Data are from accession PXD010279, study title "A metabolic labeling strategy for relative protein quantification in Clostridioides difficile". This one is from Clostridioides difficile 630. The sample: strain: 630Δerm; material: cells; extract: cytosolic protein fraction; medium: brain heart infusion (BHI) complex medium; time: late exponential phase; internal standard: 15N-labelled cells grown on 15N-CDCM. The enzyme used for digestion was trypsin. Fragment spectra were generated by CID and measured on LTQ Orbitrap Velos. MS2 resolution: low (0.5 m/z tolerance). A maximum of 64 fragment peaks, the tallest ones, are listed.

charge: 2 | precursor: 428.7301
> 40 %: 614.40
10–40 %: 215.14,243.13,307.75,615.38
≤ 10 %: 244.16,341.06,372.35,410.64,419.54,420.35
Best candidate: IEPQNAGK (prob. 90%)
Error: +0.7 ppm; Share of listed intensity explained: 95%; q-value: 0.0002; Protein: Proline racemase (CD630_32370, Q17ZY4); Taxon: Clostridioides difficile; Observed mass: 855.446 Da; Stretches of unproven order: I1-E2, P3-K8
Identified fragments: y6 (614.40) | y6++ (307.75) | b2 (243.13) | a2 (215.14) | p-H2O++ (419.54) | y6 M+1 (615.38)